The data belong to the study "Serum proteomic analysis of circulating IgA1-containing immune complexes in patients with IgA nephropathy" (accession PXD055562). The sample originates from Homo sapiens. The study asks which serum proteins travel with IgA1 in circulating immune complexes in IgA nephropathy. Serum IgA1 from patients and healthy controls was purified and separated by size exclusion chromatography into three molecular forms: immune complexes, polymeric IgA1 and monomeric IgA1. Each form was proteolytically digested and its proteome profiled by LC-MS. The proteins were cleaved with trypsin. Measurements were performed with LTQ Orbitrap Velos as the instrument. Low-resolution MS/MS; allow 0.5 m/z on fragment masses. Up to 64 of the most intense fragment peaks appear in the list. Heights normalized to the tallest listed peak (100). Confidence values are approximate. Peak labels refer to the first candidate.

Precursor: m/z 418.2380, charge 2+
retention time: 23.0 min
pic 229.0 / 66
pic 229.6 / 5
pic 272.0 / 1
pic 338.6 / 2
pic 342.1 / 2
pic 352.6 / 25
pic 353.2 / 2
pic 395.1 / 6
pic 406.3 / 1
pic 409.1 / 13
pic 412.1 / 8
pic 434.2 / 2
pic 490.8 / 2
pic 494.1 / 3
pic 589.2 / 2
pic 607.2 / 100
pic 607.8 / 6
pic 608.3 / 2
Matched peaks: none made
Proposed sequence: none found